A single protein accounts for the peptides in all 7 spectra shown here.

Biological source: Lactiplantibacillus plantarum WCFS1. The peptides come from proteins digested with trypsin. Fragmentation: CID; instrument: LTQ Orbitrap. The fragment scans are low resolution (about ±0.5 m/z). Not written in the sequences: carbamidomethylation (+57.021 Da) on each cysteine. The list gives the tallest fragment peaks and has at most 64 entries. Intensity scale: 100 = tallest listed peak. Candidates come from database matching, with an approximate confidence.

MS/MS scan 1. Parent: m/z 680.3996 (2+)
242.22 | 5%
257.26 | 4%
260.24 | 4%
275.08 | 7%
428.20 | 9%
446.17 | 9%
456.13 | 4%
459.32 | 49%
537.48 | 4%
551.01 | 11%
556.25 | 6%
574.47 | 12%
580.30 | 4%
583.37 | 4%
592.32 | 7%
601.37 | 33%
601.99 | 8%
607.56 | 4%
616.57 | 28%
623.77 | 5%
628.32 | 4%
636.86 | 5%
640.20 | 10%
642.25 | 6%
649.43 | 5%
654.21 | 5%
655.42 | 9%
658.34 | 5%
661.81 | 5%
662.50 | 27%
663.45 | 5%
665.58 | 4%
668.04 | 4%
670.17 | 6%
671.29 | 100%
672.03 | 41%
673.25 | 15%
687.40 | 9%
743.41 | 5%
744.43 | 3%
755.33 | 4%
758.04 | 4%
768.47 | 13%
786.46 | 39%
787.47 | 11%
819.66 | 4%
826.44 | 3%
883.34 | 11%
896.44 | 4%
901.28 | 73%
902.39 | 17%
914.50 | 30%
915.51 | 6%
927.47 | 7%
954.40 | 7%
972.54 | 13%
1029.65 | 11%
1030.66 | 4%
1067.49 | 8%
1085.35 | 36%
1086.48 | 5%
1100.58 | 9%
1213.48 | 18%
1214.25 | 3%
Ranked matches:
1. SATADKVLDALKK (firm, 99%)
Labelled peaks: b3-H2O = 242.22; y2-H2O = 257.26; b3 = 260.24; y2 = 275.08; b5-H2O = 428.20; b5 = 446.17; y4 = 459.32; y10 2+ = 551.01; y5 or b6 = 574.47; y11 2+ = 601.37; y12 2+ = 636.86; b7-H2O = 655.42; p-H2O 2+ = 671.29; y6 = 687.40; b8-H2O or y7-H2O = 768.47; y7 = 786.46; y7 isotope = 787.47; b9-H2O = 883.34; y8-H2O = 896.44; b9 = 901.28; b9 isotope = 902.39; y8 = 914.50; y8 isotope = 915.51; b10-H2O = 954.40; b10 = 972.54; y9 = 1029.65; y9 isotope = 1030.66; b11-H2O = 1067.49; b11 = 1085.35; b11 isotope = 1086.48; y10 = 1100.58; b12 = 1213.48

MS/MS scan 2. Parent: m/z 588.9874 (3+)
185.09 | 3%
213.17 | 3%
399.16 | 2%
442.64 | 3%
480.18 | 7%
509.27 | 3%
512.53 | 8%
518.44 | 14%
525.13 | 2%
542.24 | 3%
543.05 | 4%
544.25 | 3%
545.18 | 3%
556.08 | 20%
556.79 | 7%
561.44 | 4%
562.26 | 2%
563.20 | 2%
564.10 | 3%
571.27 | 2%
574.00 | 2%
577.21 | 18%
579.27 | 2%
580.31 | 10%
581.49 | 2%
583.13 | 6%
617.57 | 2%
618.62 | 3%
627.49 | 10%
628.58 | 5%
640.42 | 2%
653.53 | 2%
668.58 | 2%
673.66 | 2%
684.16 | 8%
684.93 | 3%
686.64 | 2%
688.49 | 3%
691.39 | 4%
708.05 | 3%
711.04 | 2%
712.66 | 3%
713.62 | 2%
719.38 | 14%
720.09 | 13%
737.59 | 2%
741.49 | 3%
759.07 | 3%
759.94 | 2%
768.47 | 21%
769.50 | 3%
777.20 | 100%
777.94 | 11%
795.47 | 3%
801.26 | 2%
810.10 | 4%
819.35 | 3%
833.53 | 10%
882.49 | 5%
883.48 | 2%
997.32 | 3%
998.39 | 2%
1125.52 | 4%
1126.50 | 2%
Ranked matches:
1. VLDALKKDSSQANFTK (firm, 99%)
Labelled peaks: b2 = 213.17; b4 = 399.16; y4 = 509.27; y14 3+ = 518.44; y15 3+ = 556.08; y5 = 580.31; y5 isotope = 581.49; y11 2+ = 627.49; b6 = 640.42; y6-NH3 = 691.39; y13 2+ = 719.38; b7 = 768.47; b7 isotope = 769.50; y14 2+ = 777.20; y7 = 795.47; b15 2+ = 810.10; y15 2+ = 833.53; y8 = 882.49; y10 = 1125.52; y10 isotope = 1126.50

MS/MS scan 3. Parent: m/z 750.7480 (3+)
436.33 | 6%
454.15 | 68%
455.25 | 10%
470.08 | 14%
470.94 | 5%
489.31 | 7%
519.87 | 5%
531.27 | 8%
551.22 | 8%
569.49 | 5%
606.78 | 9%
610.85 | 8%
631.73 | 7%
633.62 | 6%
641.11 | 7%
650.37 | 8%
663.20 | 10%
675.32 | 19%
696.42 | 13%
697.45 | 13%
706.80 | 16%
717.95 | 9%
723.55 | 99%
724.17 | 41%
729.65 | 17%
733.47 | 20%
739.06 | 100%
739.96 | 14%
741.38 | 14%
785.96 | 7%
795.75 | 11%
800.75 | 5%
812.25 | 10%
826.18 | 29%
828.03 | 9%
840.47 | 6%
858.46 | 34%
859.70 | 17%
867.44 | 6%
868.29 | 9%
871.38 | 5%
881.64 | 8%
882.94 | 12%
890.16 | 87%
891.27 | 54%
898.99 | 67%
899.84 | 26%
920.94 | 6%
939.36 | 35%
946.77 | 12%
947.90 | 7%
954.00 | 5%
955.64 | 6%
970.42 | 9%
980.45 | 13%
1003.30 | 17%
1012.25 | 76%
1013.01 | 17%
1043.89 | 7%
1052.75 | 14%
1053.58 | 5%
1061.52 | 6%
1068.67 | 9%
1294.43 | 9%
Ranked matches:
1. QVLQQM[Oxidation]ILNKVLEKDYGSK (firm, 99%)
Labelled peaks: y4 = 454.15; y4 isotope = 455.25; y9 2+ = 519.87; y5-H2O = 551.22; b10 2+ = 606.78; y11 2+ = 641.11; y17 3+ = 675.32; y7 = 826.18; b7-NH3 = 840.47; b15-H2O 2+ = 890.16; b15 2+ = 898.99; y8 = 939.36; y16 2+ = 955.64; b8 = 970.42; b16 2+ = 980.45; y17 2+ = 1012.25; b18 2+ or y18-H2O 2+ = 1052.75; y18 2+ = 1061.52

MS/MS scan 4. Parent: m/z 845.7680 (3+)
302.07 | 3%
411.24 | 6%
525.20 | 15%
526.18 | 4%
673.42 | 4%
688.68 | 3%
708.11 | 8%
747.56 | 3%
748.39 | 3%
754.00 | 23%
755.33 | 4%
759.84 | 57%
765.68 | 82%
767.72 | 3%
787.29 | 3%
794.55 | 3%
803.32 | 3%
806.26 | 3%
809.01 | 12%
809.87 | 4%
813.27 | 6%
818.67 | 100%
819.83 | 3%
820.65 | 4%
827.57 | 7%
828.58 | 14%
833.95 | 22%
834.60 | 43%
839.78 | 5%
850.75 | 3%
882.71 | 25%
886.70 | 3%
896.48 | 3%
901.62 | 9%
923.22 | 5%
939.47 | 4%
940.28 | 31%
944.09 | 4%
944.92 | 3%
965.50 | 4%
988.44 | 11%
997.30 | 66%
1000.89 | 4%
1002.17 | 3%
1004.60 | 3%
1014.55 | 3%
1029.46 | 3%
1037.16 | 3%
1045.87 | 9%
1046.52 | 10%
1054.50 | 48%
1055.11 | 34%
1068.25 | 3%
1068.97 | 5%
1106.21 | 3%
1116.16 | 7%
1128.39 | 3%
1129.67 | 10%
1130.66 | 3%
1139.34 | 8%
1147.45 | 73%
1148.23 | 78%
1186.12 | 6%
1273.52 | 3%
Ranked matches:
1. QIWDNDM[Oxidation]SDSTVLQNVVSKVLK (firm, 99%)
Labelled peaks: b3-NH3 = 411.24; b4-H2O = 525.20; y6 = 673.42; y13 2+ = 708.11; y14 2+ or y20 3+ = 765.68; y15 2+ = 809.01; y16 2+ or b15 2+ = 882.71; y8 = 886.70; y17 2+ = 940.28; y18 2+ = 997.30; y9 = 1014.55; y19-H2O 2+ or y19-NH3 2+ = 1045.87; y19 2+ = 1054.50; b20-H2O 2+ = 1129.67; y20 2+ = 1147.45

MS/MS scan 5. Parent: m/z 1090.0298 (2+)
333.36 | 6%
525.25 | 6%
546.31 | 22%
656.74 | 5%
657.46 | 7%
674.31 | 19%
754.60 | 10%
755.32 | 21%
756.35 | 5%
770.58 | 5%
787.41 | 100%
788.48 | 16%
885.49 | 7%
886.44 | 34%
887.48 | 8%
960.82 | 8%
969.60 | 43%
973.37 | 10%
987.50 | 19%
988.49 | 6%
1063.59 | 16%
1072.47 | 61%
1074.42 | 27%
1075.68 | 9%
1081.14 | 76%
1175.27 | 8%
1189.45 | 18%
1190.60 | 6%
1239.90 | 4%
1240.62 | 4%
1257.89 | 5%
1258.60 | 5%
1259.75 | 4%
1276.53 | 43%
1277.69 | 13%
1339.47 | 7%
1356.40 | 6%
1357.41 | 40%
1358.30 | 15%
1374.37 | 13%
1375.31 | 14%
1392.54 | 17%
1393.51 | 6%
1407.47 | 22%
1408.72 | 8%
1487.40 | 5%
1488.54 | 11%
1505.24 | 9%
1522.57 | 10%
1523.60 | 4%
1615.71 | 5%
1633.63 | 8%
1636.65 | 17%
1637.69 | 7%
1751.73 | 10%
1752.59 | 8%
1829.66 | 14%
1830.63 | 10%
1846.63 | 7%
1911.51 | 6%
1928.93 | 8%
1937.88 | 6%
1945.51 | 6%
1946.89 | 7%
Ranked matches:
1. QIWDNDMSDSTVLQNVVSK (firm, 99%)
Labelled peaks: y3 = 333.36; b4-H2O = 525.25; y5 = 546.31; y6 = 674.31; b6-NH3 = 755.32; b6-NH3 isotope = 756.35; y7 = 787.41; y7 isotope = 788.48; b7-H2O = 885.49; y8 = 886.44; y8 isotope = 887.48; y17 2+ = 969.60; b8-NH3 = 973.37; y9 = 987.50; y9 isotope = 988.49; y10 = 1074.42; p-H2O 2+ = 1081.14; b10-NH3 = 1175.27; y11 = 1189.45; y11 isotope = 1190.60; y12-H2O = 1258.60; y12-H2O isotope = 1259.75; y12 = 1276.53; y12 isotope = 1277.69; b12-H2O = 1374.37; b12-NH3 = 1375.31; b12 = 1392.54; b12 isotope = 1393.51; y13 = 1407.47; b13-H2O = 1487.40; b13-NH3 = 1488.54; y14 = 1522.57; y14 isotope = 1523.60; b14-H2O = 1615.71; b14 = 1633.63; y15 = 1636.65; y15 isotope = 1637.69; y16 = 1751.73; y16 isotope = 1752.59; b16-NH3 = 1829.66; b16-NH3 isotope = 1830.63; b16 = 1846.63; b17-NH3 = 1928.93; y17 = 1937.88

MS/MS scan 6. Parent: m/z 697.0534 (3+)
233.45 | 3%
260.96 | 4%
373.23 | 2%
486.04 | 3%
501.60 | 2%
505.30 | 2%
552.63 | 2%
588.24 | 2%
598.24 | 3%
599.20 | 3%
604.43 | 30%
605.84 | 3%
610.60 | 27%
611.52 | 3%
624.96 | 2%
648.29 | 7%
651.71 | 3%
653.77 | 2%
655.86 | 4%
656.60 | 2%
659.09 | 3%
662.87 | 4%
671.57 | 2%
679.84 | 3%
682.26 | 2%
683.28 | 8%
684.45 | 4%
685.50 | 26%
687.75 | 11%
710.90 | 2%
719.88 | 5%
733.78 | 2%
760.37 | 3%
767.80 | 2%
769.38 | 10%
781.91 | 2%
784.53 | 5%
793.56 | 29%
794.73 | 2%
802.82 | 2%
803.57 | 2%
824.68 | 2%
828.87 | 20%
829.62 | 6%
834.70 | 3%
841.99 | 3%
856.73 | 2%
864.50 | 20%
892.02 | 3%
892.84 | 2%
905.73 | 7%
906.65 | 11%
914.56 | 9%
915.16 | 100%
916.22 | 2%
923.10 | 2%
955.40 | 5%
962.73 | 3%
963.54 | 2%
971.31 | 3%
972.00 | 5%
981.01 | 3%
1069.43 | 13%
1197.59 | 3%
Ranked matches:
1. FLTAAFKLKNGEYTTSAVK (firm, 99%)
Labelled peaks: b2 = 260.96; y5 = 505.30; y6-H2O = 588.24; y17-H2O 3+ = 604.43; y17 3+ = 610.60; y12 2+ = 655.86; y13 2+ = 719.88; y7 = 769.38; y14 2+ = 793.56; y15 2+ = 828.87; y16 2+ or a8 = 864.50; y17 2+ = 915.16; y9 = 955.40; y10 = 1069.43; y11 = 1197.59

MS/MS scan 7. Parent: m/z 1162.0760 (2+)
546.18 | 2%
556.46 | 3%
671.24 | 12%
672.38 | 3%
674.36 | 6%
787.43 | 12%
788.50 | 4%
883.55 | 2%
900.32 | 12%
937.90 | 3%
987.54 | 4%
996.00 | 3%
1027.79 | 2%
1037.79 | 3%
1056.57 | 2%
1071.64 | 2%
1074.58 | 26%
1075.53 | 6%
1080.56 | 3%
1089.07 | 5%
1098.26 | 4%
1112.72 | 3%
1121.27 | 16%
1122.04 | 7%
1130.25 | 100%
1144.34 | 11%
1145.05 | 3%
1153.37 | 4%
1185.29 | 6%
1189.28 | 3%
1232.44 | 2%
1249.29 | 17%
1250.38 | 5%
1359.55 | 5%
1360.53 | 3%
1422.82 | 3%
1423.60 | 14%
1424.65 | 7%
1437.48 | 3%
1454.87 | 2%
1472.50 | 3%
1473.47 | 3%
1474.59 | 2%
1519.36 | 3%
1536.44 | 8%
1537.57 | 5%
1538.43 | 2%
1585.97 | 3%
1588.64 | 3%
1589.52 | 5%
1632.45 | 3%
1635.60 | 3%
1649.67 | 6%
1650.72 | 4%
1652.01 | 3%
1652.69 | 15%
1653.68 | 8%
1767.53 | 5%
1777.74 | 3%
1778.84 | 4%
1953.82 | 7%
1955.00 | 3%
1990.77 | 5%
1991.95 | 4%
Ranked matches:
1. KQIWDNDM[Oxidation]SDSTVLQNVVSK (firm, 99%)
Labelled peaks: y5 = 546.18; b5 = 671.24; b5 isotope = 672.38; y6 = 674.36; y7 = 787.43; y7 isotope = 788.50; b7 = 900.32; y9 = 987.54; y10-H2O = 1056.57; y10 = 1074.58; y10 isotope = 1075.53; b10-NH3 = 1232.44; b10 = 1249.29; b10 isotope = 1250.38; y13 = 1423.60; y13 isotope = 1424.65; b12 = 1437.48; b13 = 1536.44; b13 isotope = 1537.57; y15-NH3 = 1635.60; b14 = 1649.67; b14 isotope = 1650.72; y15 = 1652.69; y15 isotope = 1653.68; b15 = 1777.74; b15 isotope = 1778.84; y17 = 1953.82; y17 isotope = 1955.00; b17 = 1990.77; b17 isotope = 1991.95

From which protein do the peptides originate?
Foldase protein PrsA 1 (prsA1, Q88X05).

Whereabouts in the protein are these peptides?
QVLQQMILNKVLEKDYGSK (50-68), SATADKVLDALKK (149-161), VLDALKKDSSQANFTK (155-170), FLTAAFKLKNGEYTTSAVK (202-220), KQIWDNDMSDSTVLQNVVSK (248-267), QIWDNDMSDSTVLQNVVSK (249-267), QIWDNDMSDSTVLQNVVSKVLK (249-270).

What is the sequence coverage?
Covered: 83 of 298 residues = 28%.